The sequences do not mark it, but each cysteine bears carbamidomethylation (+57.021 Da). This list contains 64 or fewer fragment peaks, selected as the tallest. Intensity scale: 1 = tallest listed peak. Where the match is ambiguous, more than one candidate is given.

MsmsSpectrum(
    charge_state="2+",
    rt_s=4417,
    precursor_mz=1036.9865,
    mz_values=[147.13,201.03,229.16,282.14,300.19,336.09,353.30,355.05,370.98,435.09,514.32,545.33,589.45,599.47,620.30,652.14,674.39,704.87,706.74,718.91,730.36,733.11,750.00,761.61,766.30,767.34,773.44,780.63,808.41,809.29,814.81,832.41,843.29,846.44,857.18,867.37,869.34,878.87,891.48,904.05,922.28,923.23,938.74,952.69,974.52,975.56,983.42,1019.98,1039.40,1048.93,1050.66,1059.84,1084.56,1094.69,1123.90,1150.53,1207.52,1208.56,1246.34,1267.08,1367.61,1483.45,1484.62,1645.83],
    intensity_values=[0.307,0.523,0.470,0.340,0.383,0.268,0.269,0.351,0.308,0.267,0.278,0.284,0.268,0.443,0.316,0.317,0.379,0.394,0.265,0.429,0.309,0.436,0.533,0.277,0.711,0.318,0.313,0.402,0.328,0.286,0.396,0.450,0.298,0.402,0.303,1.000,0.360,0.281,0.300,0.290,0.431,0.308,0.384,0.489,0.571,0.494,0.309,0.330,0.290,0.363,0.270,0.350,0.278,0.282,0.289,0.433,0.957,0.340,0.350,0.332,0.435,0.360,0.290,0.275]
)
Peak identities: 147.13 y1+ +K; 652.14 y5+; 766.30 y6+ +N; 867.37 y7+ +T; 1150.53 y10+ +IGL; 1207.52 y11+ +G; 1367.61 y12+ +C; 1645.83 y14+ +YD; 229.16 b2+ +EV; 300.19 b3+ +A; 282.14 b3-H2O+; 201.03 a2+; 843.29 y15-H2O++ or y15-NH3++; 878.87 y16-H2O++ or y16-NH3++; 767.34 y6+ iso1; 1208.56 y11+ iso1
Peptide call: EVAAGYDCGIGLTNYNDIK (secure)
Modifications: only the fixed ones; Precursor mass error: +3.1 ppm; Matched intensity: 31%; Bond coverage: 10 of 18; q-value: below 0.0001; Source protein: Translation initiation factor IF-2 (infB, D6GRX2); Species: Filifactor alocis; Observed mass: 2071.958 Da; Order not shown by the fragments: E1-V2, A4-G5, Y6-D7, I10-L12, Y15-I18

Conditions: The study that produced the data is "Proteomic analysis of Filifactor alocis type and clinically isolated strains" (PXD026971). Origin (species): Filifactor alocis. Sample details: material: cells; medium: fastidious anaerobe agar; time: 3 days; extract: tryptic digest (PreOmics iST). The proteins underwent trypsin digestion. Measured on Orbitrap Fusion (HCD). Fragments were measured at unit resolution, so match them within 0.5 m/z.